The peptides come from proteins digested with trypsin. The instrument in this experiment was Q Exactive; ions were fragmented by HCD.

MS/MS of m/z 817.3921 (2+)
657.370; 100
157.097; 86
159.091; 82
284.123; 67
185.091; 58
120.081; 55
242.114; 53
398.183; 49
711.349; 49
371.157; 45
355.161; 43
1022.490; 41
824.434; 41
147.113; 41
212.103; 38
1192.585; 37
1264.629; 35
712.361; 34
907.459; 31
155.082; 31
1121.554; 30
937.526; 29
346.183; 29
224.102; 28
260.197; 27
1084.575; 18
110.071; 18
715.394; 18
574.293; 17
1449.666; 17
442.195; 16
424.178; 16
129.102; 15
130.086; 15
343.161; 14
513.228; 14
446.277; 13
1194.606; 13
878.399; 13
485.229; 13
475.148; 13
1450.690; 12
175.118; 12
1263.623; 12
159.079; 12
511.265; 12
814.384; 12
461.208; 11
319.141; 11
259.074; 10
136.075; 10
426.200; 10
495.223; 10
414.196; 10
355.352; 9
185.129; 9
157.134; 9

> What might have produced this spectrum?
SPGEAAVDSYPNWLK (0.90)

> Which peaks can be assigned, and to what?
129.102 [y1-H2O], 130.086 [y1-NH3], 136.075 [immonium Y], 147.113 [y1], 155.082 [int(PG)], 157.097 [a2], 159.091 [immonium W], 185.091 [b2], 212.103 [int(PN)], 224.102 [b3-H2O], 242.114 [b3], 260.197 [y2], 284.123 [int(PGE)], 343.161 [a4], 355.161 [int(PGEA)], 371.157 [b4], 398.183 [int(PNW)], 414.196 [a5], 424.178 [b5-H2O], 426.200 [int(PGEAA)], 442.195 [b5], 446.277 [y3], 495.223 [b6-H2O], 511.265 [int(PNWL)], 513.228 [b6], 657.370 [y5], 907.459 [y7], 1022.490 [y8], 1121.554 [y9], 1192.585 [y10], 1263.623 [y11]

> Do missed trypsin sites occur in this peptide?
None present.

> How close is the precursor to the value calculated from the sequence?
Error -5.3 ppm vs. calculated m/z 817.3965.

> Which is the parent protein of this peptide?
Extracellular serine/threonine protein kinase FAM20C (FAM20C, Q8IXL6), residues 214 to 228.

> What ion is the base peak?
m/z 657.370 is y5: the last 5 residues (PNWLK), charge 1+.